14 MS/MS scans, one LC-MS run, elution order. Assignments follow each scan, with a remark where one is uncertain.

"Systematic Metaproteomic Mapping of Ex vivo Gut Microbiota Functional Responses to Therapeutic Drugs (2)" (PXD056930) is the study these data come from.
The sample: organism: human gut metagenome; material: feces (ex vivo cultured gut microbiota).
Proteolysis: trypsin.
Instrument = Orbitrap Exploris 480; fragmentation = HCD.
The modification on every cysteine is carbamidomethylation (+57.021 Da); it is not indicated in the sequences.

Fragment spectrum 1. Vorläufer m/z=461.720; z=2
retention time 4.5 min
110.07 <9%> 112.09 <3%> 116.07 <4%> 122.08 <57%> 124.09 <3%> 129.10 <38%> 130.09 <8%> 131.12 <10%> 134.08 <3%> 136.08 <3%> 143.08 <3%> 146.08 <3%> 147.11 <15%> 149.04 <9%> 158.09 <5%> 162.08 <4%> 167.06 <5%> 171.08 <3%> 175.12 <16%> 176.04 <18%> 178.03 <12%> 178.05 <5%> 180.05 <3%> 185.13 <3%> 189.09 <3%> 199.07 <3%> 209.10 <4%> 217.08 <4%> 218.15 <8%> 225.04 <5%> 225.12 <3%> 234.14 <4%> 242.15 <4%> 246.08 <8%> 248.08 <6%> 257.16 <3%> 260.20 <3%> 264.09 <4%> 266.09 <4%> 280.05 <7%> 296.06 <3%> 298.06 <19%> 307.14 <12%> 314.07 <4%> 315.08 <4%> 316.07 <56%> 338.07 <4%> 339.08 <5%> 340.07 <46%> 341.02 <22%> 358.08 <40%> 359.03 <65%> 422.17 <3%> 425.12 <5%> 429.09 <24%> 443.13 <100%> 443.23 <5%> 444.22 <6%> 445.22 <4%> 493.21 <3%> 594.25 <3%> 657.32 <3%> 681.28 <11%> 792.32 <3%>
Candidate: LQSTADCK, high
Ion assignments:
m/z 129.10: y1-H2O
m/z 147.11: y1
m/z 307.14: y2
m/z 681.28: y6
m/z 130.09: y1-NH3
m/z 242.15: b2
m/z 225.12: b2-NH3
m/z 792.32: y7-NH3
m/z 594.25: y5
m/z 493.21: y4
m/z 422.17: y3

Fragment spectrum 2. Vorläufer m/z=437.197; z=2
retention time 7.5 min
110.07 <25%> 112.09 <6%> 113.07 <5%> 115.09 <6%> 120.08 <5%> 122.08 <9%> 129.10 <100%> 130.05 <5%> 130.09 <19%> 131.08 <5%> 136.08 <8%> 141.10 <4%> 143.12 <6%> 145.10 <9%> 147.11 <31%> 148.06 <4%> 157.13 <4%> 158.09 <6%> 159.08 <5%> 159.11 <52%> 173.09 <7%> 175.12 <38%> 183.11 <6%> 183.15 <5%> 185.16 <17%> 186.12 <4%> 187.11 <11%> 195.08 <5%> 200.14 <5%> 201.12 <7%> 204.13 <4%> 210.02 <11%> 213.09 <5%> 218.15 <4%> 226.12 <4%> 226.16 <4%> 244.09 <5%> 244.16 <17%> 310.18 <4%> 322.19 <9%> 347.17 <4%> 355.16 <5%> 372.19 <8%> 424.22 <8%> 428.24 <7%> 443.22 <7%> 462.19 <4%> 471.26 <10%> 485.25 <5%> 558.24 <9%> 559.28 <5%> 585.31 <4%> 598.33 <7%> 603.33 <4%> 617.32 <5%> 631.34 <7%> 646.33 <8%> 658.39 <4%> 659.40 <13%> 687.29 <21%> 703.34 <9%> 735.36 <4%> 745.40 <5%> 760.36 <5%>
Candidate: SVEDMHR, low
Ion assignments:
m/z 159.11: a2
m/z 175.12: y1
m/z 110.07: immonium H
m/z 687.29: y5
m/z 187.11: b2
m/z 558.24: y4
m/z 443.22: y3
m/z 112.09: immonium R-NH3
m/z 158.09: y1-NH3

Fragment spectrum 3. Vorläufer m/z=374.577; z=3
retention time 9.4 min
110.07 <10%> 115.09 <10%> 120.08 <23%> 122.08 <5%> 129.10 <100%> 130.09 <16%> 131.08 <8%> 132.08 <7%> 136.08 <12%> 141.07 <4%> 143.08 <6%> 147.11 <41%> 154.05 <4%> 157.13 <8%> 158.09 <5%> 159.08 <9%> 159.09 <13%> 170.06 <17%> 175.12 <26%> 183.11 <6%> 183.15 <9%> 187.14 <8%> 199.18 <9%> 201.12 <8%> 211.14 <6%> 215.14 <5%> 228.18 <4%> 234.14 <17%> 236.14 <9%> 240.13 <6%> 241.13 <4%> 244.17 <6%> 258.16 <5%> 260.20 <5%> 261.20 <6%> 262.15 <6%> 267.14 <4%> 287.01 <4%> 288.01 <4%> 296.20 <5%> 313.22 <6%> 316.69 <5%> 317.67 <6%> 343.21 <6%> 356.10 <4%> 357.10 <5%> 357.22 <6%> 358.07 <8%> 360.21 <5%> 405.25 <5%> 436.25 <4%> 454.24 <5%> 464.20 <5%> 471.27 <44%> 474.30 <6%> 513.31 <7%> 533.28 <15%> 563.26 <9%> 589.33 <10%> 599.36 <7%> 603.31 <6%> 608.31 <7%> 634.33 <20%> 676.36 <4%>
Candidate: KAIPIKPARQ, low
Ion assignments:
m/z 471.27: y4
m/z 236.14: y4²⁺
m/z 599.36: y5
m/z 313.22: b3
m/z 183.11: b2-NH3
m/z 296.20: b3-NH3
m/z 405.25: y7²⁺
m/z 454.24: y4-NH3

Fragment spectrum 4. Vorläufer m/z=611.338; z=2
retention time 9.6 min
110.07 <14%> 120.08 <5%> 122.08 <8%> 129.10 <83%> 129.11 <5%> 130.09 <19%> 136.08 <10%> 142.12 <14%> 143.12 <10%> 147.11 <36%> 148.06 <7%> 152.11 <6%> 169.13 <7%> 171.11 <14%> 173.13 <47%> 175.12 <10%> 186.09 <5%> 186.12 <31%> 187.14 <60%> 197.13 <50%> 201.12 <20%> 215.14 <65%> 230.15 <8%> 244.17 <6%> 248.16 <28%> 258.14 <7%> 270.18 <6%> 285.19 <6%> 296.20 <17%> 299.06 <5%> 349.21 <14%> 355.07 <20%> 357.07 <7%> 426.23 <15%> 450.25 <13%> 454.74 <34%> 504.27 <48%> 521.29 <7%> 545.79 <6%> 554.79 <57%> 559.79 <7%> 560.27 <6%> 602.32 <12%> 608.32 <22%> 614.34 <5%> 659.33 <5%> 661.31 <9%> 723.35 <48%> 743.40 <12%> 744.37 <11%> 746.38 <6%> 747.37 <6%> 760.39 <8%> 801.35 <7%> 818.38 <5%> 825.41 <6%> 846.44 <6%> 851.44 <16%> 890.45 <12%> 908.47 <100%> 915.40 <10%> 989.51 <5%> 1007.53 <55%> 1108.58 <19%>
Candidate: unidentified

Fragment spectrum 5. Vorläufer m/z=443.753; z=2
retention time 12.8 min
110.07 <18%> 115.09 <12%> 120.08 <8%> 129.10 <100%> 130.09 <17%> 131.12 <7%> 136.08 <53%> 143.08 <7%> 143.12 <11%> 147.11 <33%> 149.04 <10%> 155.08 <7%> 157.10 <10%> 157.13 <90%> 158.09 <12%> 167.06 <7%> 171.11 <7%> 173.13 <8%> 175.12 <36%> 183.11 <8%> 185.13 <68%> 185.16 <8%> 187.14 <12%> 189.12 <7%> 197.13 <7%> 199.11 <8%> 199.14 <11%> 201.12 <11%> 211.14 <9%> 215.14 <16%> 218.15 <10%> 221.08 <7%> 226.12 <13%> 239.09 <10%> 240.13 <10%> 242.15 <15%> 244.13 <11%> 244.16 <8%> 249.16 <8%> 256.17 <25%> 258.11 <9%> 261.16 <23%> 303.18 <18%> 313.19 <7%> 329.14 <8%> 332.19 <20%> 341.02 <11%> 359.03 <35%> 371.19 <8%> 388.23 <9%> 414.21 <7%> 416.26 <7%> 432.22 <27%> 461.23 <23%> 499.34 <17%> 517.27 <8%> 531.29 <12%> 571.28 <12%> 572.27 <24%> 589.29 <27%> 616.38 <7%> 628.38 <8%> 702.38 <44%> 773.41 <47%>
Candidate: IAIQEANK, very high
Ion assignments:
m/z 129.10: y1-H2O
m/z 157.13: a2
m/z 185.13: b2
m/z 773.41: y7
m/z 702.38: y6
m/z 147.11: y1
m/z 589.29: y5
m/z 572.27: y5-NH3
m/z 261.16: y2
m/z 461.23: y4
m/z 332.19: y3
m/z 130.09: y1-NH3
m/z 571.28: y5-H2O
m/z 244.13: y2-NH3
m/z 371.19: int(IQE)
m/z 329.14: int(QEA)
m/z 313.19: int(AIQ)

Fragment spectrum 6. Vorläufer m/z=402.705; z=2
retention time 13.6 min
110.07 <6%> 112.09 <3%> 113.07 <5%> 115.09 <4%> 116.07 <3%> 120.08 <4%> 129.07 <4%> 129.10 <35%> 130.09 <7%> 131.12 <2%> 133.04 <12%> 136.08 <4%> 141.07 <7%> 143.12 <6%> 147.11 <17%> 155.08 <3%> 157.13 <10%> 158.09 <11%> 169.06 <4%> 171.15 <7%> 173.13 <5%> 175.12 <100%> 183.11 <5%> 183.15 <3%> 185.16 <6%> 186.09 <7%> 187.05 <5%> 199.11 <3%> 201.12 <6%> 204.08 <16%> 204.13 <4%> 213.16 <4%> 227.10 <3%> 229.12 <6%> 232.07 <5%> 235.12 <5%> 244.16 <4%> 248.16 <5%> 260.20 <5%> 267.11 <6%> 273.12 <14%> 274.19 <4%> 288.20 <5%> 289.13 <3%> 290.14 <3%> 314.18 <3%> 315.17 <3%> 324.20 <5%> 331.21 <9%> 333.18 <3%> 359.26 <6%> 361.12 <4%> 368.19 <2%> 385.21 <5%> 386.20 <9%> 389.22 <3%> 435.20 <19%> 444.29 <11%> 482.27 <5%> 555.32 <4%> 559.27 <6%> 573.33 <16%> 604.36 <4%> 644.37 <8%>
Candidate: CAELGVR, high
Ion assignments:
m/z 175.12: y1
m/z 573.33: y5
m/z 204.08: a2
m/z 133.04: a1
m/z 158.09: y1-NH3
m/z 444.29: y4
m/z 331.21: y3
m/z 644.37: y6
m/z 232.07: b2
m/z 555.32: y5-H2O
m/z 274.19: y2
m/z 361.12: b3
m/z 112.09: immonium R-NH3
m/z 314.18: y3-NH3

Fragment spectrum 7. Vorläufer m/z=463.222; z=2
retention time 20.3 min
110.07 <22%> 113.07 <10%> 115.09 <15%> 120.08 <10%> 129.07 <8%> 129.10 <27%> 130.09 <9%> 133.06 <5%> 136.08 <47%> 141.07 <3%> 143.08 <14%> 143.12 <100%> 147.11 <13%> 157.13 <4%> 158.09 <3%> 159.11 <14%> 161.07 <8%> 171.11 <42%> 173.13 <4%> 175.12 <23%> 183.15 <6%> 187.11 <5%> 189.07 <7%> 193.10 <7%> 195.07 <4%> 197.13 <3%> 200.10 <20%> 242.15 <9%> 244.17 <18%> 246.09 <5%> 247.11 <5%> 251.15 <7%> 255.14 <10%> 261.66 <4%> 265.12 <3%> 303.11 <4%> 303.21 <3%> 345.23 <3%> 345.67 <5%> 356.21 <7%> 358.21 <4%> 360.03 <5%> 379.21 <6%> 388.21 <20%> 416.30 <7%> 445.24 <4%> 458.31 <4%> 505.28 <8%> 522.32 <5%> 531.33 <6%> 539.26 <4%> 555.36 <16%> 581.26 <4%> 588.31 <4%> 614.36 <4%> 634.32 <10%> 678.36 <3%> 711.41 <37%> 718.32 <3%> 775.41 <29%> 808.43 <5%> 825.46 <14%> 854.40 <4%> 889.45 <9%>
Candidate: AGYEFNPK, very high
Ion assignments:
m/z 136.08: immonium Y
m/z 129.10: y1-H2O
m/z 244.17: y2
m/z 147.11: y1
m/z 634.32: y5
m/z 120.08: immonium F
m/z 130.09: y1-NH3
m/z 129.07: b2
m/z 505.28: y4
m/z 358.21: y3
m/z 854.40: y7
Likely also present: AVAAGMNPM[Oxidation]DLKR (3+), giving b2 171.11, y1 175.12, b3 242.15, y2 303.21, y3 416.30, y4 531.33, y5 678.36, y6 775.41, y7 889.45

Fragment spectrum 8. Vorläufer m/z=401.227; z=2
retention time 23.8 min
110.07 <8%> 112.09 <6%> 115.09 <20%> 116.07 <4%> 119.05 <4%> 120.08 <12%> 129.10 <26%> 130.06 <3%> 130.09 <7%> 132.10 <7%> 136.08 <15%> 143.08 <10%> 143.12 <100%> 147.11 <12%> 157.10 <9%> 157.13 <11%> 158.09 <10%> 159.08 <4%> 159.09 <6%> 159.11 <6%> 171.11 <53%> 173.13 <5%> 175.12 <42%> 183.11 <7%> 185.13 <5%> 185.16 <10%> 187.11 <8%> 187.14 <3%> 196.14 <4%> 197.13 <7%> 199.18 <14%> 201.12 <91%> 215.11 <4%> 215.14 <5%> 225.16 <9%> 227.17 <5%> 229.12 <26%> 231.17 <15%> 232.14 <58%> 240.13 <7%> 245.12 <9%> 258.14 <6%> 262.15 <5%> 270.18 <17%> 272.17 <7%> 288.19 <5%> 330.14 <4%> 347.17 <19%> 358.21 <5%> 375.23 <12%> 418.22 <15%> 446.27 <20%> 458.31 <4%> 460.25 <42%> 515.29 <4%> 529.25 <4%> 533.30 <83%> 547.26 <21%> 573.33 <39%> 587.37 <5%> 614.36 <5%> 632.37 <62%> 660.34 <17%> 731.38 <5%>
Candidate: not identified

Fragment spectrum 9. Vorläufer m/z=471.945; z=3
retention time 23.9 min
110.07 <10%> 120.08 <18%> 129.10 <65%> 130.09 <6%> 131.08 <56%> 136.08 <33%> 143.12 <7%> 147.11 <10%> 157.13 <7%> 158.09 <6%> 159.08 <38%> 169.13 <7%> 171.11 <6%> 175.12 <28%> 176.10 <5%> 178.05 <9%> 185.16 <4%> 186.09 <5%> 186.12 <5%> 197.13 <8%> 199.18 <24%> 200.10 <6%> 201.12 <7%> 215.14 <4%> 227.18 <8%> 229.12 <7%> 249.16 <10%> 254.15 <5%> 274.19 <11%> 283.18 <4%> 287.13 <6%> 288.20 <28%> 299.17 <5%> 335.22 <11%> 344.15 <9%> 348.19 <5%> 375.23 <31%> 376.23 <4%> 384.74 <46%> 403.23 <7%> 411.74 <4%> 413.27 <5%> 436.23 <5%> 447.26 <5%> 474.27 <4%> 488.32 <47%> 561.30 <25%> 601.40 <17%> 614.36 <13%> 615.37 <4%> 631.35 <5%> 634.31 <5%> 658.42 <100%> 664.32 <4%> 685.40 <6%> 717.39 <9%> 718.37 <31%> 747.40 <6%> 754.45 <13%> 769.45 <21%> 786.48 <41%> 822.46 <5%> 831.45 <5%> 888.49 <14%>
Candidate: KRIEGLGVSADLR, high
Ion assignments:
m/z 288.20: y2
m/z 175.12: y1
m/z 561.30: y5
m/z 754.45: b7
m/z 717.39: y7
m/z 403.23: y3
m/z 158.09: y1-NH3
m/z 474.27: y4
Likely also present: SAQGILTVR (2+), giving b2 159.08, y2 274.19, b3 287.13, b4 344.15, y3 375.23, y4 488.32, y5 601.40, y6 658.42, y7 786.48

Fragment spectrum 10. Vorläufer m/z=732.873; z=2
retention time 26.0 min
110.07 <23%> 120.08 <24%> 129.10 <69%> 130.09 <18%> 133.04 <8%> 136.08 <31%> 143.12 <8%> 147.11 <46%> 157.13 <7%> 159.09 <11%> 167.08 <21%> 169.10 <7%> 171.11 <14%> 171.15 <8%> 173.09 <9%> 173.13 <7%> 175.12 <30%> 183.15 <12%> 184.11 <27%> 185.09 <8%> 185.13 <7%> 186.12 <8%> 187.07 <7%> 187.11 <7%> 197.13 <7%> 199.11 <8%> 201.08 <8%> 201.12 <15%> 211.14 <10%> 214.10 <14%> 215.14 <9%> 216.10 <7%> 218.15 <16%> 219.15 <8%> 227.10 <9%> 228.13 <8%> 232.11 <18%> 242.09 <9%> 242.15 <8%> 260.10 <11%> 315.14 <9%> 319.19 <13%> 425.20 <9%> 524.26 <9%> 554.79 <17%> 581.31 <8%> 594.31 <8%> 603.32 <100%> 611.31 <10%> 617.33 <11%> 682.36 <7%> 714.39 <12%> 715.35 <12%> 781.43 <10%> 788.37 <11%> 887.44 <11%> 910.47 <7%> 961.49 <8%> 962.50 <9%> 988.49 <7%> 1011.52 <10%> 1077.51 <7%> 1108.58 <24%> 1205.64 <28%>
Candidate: QMPPTEVTYVTAK, very high
Ion assignments:
m/z 603.32: y11²⁺
m/z 129.10: y1-H2O
m/z 147.11: y1
m/z 136.08: immonium Y
m/z 1205.64: y11
m/z 1108.58: y10
m/z 130.09: y1-NH3
m/z 232.11: a2
m/z 554.79: y10²⁺
m/z 218.15: y2
m/z 201.12: y2-NH3
m/z 319.19: y3
m/z 260.10: b2
m/z 781.43: y7
m/z 1011.52: y9
m/z 242.09: b2-H2O
m/z 425.20: int(PPTE)
m/z 524.26: int(PPTEV)
m/z 594.31: y11-H2O²⁺
m/z 682.36: y6
m/z 910.47: y8

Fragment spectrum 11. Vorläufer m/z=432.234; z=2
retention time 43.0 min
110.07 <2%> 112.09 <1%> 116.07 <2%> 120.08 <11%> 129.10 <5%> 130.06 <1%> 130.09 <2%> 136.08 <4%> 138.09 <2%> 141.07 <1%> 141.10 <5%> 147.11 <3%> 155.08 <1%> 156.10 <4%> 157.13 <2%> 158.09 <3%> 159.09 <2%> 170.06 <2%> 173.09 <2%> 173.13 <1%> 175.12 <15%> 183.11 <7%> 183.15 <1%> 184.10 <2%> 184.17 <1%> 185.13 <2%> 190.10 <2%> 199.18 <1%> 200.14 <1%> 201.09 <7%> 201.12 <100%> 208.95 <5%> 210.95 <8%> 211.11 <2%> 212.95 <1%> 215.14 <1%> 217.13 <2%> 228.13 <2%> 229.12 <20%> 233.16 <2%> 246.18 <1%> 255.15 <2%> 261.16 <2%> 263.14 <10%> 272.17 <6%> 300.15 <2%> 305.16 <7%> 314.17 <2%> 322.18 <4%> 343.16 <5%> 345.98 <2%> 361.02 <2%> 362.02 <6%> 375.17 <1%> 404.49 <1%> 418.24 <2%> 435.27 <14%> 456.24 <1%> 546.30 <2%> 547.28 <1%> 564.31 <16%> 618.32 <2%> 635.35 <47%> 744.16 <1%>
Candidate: DLAELFR, moderate
Ion assignments:
m/z 201.12: a2
m/z 635.35: y5
m/z 229.12: b2
m/z 564.31: y4
m/z 175.12: y1
m/z 435.27: y3
m/z 120.08: immonium F
m/z 305.16: y2-NH3
m/z 322.18: y2
m/z 158.09: y1-NH3
m/z 314.17: int(LAE)
m/z 261.16: int(LF)
m/z 418.24: y3-NH3
m/z 185.13: int(LA)
m/z 157.13: int(LA-CO)
m/z 300.15: b3
m/z 618.32: y5-NH3
m/z 211.11: b2-H2O
m/z 233.16: int(LF-CO)
m/z 546.30: y4-H2O
m/z 547.28: y4-NH3
m/z 112.09: immonium R-NH3

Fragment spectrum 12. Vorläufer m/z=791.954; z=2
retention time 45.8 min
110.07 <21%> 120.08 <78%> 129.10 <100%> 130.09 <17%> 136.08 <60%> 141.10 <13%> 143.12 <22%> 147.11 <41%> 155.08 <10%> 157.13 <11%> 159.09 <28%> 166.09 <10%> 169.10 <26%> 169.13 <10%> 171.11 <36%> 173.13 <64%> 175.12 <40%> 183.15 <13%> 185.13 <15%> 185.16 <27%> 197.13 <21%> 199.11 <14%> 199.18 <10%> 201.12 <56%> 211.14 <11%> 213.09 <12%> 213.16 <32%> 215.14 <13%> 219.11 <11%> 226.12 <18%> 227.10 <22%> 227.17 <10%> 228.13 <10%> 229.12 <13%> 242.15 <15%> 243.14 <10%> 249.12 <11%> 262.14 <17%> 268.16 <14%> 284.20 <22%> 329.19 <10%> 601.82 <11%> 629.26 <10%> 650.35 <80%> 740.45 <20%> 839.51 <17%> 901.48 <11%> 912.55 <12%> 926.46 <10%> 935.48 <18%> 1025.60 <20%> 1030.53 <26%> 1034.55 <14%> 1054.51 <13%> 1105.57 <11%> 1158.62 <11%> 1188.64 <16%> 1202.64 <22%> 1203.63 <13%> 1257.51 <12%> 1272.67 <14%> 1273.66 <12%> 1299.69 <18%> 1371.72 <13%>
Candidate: GLLPPAVSTMELQVK, high
Ion assignments:
m/z 129.10: y1-H2O
m/z 650.35: y12²⁺
m/z 147.11: y1
m/z 171.11: b2
m/z 143.12: a2
m/z 1202.64: y11
m/z 284.20: b3
m/z 1299.69: y12
m/z 935.48: y8
m/z 130.09: y1-NH3
m/z 268.16: int(PAV)
m/z 1034.55: y9
m/z 601.82: y11²⁺

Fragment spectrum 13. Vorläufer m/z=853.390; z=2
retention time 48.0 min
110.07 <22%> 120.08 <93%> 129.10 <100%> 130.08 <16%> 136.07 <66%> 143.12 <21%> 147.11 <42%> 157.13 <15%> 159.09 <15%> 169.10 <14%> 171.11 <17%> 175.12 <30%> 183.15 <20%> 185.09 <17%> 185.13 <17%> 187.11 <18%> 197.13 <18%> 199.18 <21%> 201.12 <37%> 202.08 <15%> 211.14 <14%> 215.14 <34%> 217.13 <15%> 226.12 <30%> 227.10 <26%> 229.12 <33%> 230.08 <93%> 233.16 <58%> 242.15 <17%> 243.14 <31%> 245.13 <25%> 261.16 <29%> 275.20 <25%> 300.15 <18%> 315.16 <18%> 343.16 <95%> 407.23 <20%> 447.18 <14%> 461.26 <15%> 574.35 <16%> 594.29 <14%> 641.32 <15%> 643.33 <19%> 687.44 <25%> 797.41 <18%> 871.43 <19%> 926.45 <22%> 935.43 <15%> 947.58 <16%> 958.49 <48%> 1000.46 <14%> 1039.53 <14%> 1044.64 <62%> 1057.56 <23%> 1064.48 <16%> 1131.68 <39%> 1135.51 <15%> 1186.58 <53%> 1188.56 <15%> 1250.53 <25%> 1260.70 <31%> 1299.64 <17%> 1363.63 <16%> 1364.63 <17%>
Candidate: not identified

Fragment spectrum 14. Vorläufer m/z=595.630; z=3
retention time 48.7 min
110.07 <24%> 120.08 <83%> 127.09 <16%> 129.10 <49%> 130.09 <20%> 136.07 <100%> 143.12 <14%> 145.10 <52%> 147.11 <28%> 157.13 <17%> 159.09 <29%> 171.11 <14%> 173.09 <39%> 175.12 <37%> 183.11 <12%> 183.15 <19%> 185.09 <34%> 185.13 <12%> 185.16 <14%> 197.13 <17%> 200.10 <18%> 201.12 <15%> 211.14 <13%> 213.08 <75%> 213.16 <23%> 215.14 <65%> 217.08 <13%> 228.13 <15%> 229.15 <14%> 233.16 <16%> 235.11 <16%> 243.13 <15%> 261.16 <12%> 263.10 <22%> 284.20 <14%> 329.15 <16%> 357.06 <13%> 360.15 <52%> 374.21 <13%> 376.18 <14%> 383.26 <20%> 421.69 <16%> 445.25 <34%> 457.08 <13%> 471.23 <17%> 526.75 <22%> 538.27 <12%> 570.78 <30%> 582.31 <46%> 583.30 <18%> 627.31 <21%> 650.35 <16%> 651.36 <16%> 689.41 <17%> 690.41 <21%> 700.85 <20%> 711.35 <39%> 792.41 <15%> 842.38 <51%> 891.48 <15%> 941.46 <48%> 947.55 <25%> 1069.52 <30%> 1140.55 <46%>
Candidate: unidentified